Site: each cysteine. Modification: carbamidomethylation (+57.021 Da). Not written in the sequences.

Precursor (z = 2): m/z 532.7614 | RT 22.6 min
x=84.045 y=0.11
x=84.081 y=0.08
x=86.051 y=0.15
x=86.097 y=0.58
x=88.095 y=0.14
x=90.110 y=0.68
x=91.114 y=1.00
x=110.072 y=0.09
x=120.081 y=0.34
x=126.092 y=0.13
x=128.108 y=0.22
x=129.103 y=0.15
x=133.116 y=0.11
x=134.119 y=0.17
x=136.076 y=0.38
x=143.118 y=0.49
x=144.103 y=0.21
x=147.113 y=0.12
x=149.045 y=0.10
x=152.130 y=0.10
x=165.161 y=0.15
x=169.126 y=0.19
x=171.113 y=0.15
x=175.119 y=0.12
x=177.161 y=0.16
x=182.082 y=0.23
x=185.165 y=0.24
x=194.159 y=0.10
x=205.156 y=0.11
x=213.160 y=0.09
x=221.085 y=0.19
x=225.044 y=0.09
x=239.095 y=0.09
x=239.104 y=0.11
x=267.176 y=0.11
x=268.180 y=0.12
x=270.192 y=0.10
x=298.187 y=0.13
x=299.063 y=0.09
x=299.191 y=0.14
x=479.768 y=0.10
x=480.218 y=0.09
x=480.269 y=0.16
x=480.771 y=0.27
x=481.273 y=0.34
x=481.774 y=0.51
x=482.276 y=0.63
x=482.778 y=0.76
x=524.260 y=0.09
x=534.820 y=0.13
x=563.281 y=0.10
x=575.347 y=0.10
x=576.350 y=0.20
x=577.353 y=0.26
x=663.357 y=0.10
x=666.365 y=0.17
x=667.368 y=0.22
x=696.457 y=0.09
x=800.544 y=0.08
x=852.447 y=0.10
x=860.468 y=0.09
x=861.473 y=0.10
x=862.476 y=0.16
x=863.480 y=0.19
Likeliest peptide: AVQLHGGYGY
Estimated probability: 0.45
Neutral mass: 1063.508 Da
Ions assigned: y1 = 182.082 | y2 = 239.104 | b2 = 171.113 | b7 = 663.357 | a2 = 143.118 | Q-NH3 immonium = 84.045 | L/I immonium = 86.097 | H immonium = 110.072 | Y immonium = 136.076

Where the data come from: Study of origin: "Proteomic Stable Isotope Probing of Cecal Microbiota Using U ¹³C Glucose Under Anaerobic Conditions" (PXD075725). Experimental condition: organism: mouse cecal microbiota; treatment: 100% U-13C glucose labelling; medium: deoxygenated M9 medium with 0.3 g/L sodium thioglycolate; setting: anaerobic incubation. Proteins were digested with trypsin. The instrument in this experiment was Orbitrap Fusion Lumos; ions were fragmented by HCD.